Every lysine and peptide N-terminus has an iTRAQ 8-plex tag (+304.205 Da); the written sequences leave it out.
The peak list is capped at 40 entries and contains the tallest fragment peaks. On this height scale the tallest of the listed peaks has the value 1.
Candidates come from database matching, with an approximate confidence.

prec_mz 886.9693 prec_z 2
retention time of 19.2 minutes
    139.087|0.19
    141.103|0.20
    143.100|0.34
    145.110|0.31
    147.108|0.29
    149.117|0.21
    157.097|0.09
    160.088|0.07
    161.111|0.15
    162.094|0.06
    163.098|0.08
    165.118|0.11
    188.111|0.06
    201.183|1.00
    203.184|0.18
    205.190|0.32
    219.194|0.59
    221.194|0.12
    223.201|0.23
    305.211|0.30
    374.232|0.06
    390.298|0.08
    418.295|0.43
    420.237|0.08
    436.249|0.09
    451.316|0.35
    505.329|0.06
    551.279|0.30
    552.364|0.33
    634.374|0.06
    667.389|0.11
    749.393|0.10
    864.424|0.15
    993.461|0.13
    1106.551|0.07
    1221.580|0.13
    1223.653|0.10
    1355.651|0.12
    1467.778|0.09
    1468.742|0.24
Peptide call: ISEDDEIDTK 99%
Backbone bonds with an ion: 9 of 9 | Protein: Astrocytic phosphoprotein PEA-15 (A0A3Q1FWW5) | Residues: 89-98 | Protein's organism: Acanthochromis polyacanthus | Measured neutral mass: 1771.924 Da | Stretches of unproven order: none
Annotation: 418.295 = b1, 451.316 = y1, 552.364 = y2, 305.211 = tag ion, 864.424 = b5, 993.461 = b6, 1221.580 = b8, 1355.651 = y9, 667.389 = y3, 749.393 = b4, 390.298 = a1, 1106.551 = b7, 505.329 = b2, 634.374 = b3

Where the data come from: Sample origin: Acanthochromis polyacanthus. Sample conditions: material: whole brain; time: juvenile, 5 weeks old; extract: protein, tryptic peptides, SCX fractionated; mixed channels: control and elevated CO2 (short-term, long-term, inter-generational) for sensitive and tolerant parental phenotypes. The enzyme used for digestion was trypsin. MS/MS acquired on Q Exactive HF.